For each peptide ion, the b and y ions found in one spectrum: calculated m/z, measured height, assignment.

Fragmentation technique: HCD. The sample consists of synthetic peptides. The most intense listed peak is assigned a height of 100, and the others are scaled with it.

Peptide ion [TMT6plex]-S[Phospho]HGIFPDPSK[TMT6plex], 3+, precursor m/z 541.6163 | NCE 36
(560.36 100%) = y3+
(463.31 32%) = y2+
(376.28 31%) = y1+
(280.68 30%) = y3++
(296.13 25%) = b3++
(591.25 17%) = b3+
(267.62 14%) = b2++
(704.33 11%) = b4+
(675.39 10%) = y4+
(772.44 9%) = y5+
(352.67 8%) = b4++
(397.17 5%) = b1+
(386.72 4%) = y5++
(460.26 2%) = y6++
(851.40 2%) = b5+
(426.20 1%) = b5++

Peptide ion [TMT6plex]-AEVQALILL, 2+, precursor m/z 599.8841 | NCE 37
(728.41 100%) = b5+
(841.50 68%) = b6+
(657.38 32%) = b4+
(529.32 17%) = b3+
(245.19 16%) = y2+
(954.58 11%) = b7+
(430.25 9%) = b2+
(132.10 2%) = y1+
(301.21 1%) = b1+

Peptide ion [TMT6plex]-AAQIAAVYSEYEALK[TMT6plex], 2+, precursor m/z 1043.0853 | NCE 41
(500.30 100%) = b3+
(372.24 54%) = b2+
(376.28 51%) = y1+
(301.21 45%) = b1+
(684.42 43%) = b5+
(613.39 36%) = b4+
(755.46 36%) = b6+
(489.36 21%) = y2+
(560.40 21%) = y3+
(854.53 16%) = b7+
(689.44 8%) = y4+
(852.50 6%) = y5+
(1017.59 4%) = b8+
(1068.58 4%) = y7+
(1231.64 3%) = y8+
(981.55 2%) = y6+
(1104.63 2%) = b9+
(1233.67 2%) = b10+
(1330.71 1%) = y9+

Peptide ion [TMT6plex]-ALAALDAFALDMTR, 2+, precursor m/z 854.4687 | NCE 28
(407.21 100%) = y3+
(924.46 94%) = y8+
(784.48 92%) = b6+
(485.33 62%) = b3+
(301.21 61%) = b1+
(414.29 51%) = b2+
(1301.73 51%) = b11+
(556.37 44%) = b4+
(669.45 30%) = b5+
(1407.73 30%) = y13+
(1223.61 28%) = y11+
(1294.65 28%) = y12+
(1002.58 23%) = b8+
(1152.57 21%) = y10+
(1039.49 20%) = y9+
(175.12 18%) = y1+
(1073.62 17%) = b9+
(1186.70 14%) = b10+
(522.23 13%) = y4+

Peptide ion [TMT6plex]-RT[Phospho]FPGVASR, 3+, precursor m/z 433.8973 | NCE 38
(586.33 100%) = y6+
(284.15 80%) = b2++
(489.28 71%) = y5+
(193.64 50%) = b1++
(175.12 40%) = y1+
(333.19 36%) = y3+
(293.67 32%) = y6++
(733.40 25%) = y7+
(432.26 21%) = y4+
(262.15 9%) = y2+
(386.27 6%) = b1+
(434.72 6%) = b5++
(484.25 5%) = b6++
(357.68 2%) = b3++
(519.77 2%) = b7++
(367.20 1%) = y7++
(406.21 1%) = b4++

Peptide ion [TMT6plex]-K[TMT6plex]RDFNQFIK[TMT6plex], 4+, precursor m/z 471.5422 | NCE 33
(376.28 100%) = y1+
(489.36 75%) = y2+
(416.58 58%) = b6+++
(624.37 49%) = b6++
(465.60 42%) = b7+++
(560.34 19%) = b5++
(636.43 19%) = y3+
(697.90 19%) = b7++
(286.86 14%) = b3+++
(373.89 11%) = b5+++
(503.30 10%) = b8+++
(429.78 6%) = b3++
(754.44 3%) = b8++
(245.18 2%) = y2++
(764.49 2%) = y4+
(1025.60 2%) = y6+
(335.88 1%) = b4+++

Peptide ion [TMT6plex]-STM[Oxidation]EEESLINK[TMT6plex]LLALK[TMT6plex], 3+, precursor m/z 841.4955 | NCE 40
(376.28 100%) = y1+
(560.40 69%) = y3+
(673.48 64%) = y4+
(489.36 53%) = y2+
(786.57 44%) = y5+
(317.20 30%) = b1+
(629.44 21%) = y7++
(418.25 20%) = b2+
(685.98 19%) = y8++
(786.04 18%) = y10++
(1257.87 18%) = y7+
(572.42 16%) = y6++
(850.56 12%) = y11++
(868.96 11%) = b11++
(979.60 9%) = y13++
(1039.45 9%) = b7+
(742.52 8%) = y9++
(915.08 7%) = y12++
(925.50 7%) = b12++
(952.41 7%) = b6+
(1370.95 6%) = y8+
(565.29 5%) = b3+
(694.33 5%) = b4+
(982.04 4%) = b13++
(1017.56 3%) = b14++

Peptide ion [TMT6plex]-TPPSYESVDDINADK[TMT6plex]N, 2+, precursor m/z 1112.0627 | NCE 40
(331.22 100%) = b1+
(490.32 93%) = y2+
(790.43 24%) = y5+
(676.38 23%) = y4+
(605.35 20%) = y3+
(903.51 19%) = y6+
(1018.54 12%) = y7+
(1133.56 9%) = y8+
(612.36 8%) = b4+
(1319.66 5%) = y10+
(1320.62 5%) = b10+
(775.42 4%) = b5+
(428.27 3%) = b2+
(946.96 3%) = y15++
(1205.59 3%) = b9+
(1232.63 2%) = y9+